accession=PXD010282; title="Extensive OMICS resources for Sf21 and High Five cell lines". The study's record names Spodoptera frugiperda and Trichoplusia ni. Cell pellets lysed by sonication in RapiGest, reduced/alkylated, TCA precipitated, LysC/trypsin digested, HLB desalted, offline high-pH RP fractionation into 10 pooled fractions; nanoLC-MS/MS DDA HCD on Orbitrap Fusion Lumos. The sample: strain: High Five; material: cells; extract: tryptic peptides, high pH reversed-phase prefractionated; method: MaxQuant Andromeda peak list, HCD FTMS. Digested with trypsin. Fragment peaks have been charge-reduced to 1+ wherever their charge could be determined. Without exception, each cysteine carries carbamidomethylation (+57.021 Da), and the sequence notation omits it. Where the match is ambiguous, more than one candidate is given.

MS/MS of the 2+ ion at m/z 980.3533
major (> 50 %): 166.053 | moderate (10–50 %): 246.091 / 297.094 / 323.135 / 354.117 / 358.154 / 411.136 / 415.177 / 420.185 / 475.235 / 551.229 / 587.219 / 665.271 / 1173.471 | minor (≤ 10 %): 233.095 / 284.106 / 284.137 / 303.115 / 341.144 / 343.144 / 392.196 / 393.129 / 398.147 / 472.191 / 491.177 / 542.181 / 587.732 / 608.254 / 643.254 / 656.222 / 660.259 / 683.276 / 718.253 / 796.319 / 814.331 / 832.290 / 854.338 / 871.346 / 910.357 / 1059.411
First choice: EPNPMGGMGGMGGMGGMGGMM[Oxidation]
Chance of being right: 98%
Mods: oxidation on M21; Chemical formula: C74H122N22O26S7; Intensity explained: 78%; Bonds covered: 12 of 20; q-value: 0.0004; Protein match: Heat shock protein 60 (LOC113503680, A0A7E5WLA2); Position in protein: 552-572; Species: Trichoplusia ni
Identified fragments:
166.053  y1
297.094  y2
411.136  y4
323.135  b3-H2O
665.271  b7-H2O
420.185  b4-H2O
1173.471  b13
551.229  b5-H2O
354.117  y3
246.091  internal MGG
542.181  y5
656.222  y7
1059.411  b11
233.095  y2-CH4SO
303.115  internal GGMG
343.144  internal NPM
608.254  b6-H2O
393.129  y4-H2O
341.144  b3
871.346  b9
814.331  b8
910.357  b10-H2O
796.319  b8-H2O
683.276  b7